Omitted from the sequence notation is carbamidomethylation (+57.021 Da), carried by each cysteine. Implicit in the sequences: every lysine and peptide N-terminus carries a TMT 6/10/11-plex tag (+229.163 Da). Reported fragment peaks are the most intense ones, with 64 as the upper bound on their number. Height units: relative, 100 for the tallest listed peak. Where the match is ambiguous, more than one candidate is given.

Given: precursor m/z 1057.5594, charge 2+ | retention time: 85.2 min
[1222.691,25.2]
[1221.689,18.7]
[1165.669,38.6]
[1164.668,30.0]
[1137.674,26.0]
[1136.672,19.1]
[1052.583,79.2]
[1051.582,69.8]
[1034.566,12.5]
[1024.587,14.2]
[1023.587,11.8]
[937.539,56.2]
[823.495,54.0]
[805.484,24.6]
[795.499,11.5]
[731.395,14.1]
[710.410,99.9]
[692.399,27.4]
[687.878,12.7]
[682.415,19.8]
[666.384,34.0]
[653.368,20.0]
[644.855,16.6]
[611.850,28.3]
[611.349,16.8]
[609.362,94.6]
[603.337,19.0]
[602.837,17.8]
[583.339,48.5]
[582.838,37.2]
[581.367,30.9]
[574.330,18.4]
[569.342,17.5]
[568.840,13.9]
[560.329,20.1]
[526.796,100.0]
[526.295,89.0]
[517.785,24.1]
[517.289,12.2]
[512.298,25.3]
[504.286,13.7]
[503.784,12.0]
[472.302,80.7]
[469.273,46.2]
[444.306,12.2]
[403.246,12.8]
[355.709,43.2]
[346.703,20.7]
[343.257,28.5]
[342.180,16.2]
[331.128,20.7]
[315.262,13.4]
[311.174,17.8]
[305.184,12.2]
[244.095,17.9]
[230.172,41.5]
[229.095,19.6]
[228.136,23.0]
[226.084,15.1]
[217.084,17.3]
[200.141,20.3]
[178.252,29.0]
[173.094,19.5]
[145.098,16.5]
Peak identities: b1 343.257; b2 472.302; b3 609.362; b4 710.410; b5 823.495; b6 937.539; b7 1051.582; b8 1164.668; b9 1221.689; b9^2 611.349; b4-H2O 692.399; b5-H2O 805.484; b7-NH3 1034.566; b9-NH3^2 602.837; a1 315.262; a2 444.306; a3 581.367; a4 682.415; a5 795.499; a7 1023.587; a8 1136.672; int. SEN 331.128; int. INN 342.180; intact tag 230.172; b9-NH3^2 13C 603.337; a7 13C 1024.587; b7 13C 1052.583; a8 13C 1137.674; b8 13C 1165.669; b9 13C 1222.691
Putative IDs:
- LEHTINNLGTSSENLTAA - very high
Modified residues: only the fixed ones
Molecular formula: C86[13C]4H149N24[15N]O33
Error: +8.9 ppm
Explained intensity: 54%
Source protein: Flagellin (Dhaf_4189, B8FTV4)
Position in protein: 323-340
Protein's organism: Desulfitobacterium hafniense
Specificity: one end was not made by the enzyme

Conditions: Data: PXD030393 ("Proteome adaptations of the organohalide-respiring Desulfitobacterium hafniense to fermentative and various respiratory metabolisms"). The sample analysed here came from Desulfitobacterium hafniense DCB-2. Digestion of the proteins employed trypsin. Spectra were recorded on Orbitrap Fusion Lumos using HCD fragmentation.